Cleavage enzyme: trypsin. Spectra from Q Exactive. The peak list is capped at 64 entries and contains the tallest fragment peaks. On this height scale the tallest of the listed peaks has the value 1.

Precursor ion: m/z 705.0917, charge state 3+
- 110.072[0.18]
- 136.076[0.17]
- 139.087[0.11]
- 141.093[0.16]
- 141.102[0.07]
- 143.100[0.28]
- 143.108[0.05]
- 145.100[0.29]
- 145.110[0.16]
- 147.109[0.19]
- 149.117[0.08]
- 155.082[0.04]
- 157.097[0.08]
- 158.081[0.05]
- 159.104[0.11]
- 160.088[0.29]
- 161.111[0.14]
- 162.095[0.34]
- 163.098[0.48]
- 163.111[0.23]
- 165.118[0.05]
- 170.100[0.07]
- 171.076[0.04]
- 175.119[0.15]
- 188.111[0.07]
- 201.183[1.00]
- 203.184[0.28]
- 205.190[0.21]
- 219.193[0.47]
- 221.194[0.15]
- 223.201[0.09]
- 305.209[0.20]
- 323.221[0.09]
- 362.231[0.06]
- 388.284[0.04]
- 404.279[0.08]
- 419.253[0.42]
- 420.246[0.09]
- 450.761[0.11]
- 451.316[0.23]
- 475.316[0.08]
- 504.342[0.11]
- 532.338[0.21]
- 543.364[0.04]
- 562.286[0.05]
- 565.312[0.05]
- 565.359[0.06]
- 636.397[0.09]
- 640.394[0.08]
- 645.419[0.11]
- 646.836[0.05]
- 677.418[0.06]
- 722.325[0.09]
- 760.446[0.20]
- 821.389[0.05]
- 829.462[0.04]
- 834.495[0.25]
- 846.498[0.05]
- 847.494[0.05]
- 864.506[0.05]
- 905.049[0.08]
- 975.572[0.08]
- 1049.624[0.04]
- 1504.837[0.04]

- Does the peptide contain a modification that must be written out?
  Yes. To be listed: an iTRAQ 8-plex tag on the N-terminus, an iTRAQ 8-plex tag on K6 and an iTRAQ 8-plex tag on K11.

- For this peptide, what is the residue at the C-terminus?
  The residue is lysine (K).

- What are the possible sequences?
  [+304.2054]-NILDSK[+304.2054]PTANK[+304.2054] (confidence 0.99)

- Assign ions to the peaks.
  - cleaved tag, 305.209
- b1, 419.253
- y1, 451.316
- a2, 504.342
- b2, 532.338
- y2, 565.359
- y3, 636.397
- b6^2, 640.394
- b3, 645.419
- y7^2, 677.418
- b4, 760.446
- b5-H2O, 829.462
- y5, 834.495
- b5, 847.494

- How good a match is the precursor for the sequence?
  Calculated m/z: 705.0963; error: -6.5 ppm.

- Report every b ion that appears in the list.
  b1, b2, b3, b4, b5 and b6.

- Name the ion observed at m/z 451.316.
  At m/z 451.316: y1, corresponding to the last residue (K), charge 1+.